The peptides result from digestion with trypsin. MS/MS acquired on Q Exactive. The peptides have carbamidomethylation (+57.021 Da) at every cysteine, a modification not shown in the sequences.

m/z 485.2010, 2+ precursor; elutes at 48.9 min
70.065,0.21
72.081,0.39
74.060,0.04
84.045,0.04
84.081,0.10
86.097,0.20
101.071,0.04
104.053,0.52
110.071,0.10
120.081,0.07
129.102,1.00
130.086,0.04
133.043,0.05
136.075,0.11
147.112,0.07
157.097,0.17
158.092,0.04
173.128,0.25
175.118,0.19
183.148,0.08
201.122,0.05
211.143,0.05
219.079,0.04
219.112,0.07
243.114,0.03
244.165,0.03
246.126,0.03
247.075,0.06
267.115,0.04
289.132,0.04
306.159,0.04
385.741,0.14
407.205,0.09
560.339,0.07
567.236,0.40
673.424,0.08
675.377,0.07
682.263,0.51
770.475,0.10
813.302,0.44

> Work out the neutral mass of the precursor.
Result 968.387 Da; calc: (m/z − 1.00728) × 2.

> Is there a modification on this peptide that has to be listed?
None.

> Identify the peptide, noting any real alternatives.
GVMDCTMR (confidence 99%)

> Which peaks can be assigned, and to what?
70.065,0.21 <?>
72.081,0.39 <immonium V>
74.060,0.04 <immonium T>
84.045,0.04 <?>
84.081,0.10 <?>
86.097,0.20 <?>
101.071,0.04 <?>
104.053,0.52 <immonium M>
110.071,0.10 <?>
120.081,0.07 <?>
129.102,1.00 <a2>
130.086,0.04 <?>
133.043,0.05 <immonium C(cam)>
136.075,0.11 <?>
147.112,0.07 <?>
157.097,0.17 <b2>
158.092,0.04 <y1-NH3>
173.128,0.25 <?>
175.118,0.19 <y1>
183.148,0.08 <?>
201.122,0.05 <?>
211.143,0.05 <?>
219.079,0.04 <int. MD-CO>
219.112,0.07 <?>
243.114,0.03 <?>
244.165,0.03 <?>
246.126,0.03 <?>
247.075,0.06 <int. MD>
267.115,0.04 <?>
289.132,0.04 <y2-NH3>
306.159,0.04 <y2>
385.741,0.14 <?>
407.205,0.09 <y3>
560.339,0.07 <?>
567.236,0.40 <y4>
673.424,0.08 <?>
675.377,0.07 <?>
682.263,0.51 <y5>
770.475,0.10 <?>
813.302,0.44 <y6>